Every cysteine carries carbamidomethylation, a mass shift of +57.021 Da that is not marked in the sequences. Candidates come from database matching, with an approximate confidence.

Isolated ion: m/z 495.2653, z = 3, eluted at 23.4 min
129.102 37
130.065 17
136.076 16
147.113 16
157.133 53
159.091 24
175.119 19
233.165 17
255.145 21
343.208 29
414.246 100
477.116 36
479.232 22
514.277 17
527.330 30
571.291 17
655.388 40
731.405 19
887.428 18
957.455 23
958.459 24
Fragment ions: 175.12 (y1+ +R); 343.21 (y3+ +AP); 414.25 (y4+ +A); 527.33 (y5+ +L); 655.39 (y7+ +GA); 514.28 (b4+); 957.46 (b8+); 479.23 (b8++); 571.29 (b10++ +LA); 255.15 (y2-NH3+); 136.08 (immonium Y); 159.09 (immonium W); 958.46 (b8+ isotope)
ID: RPPYWEGALAAPR (high, 99%)
Monoisotopic mass: 1482.7732 Da; Precursor mass error: +0.6 ppm; Share of listed intensity explained: 64%; Cleavages seen: 6 of 12; Order not fixed by the main ion series: R1-Y4, W5-E6, G7-A8, A11-P12

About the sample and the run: The proteins underwent trypsin digestion. MS instrument: Orbitrap Astral.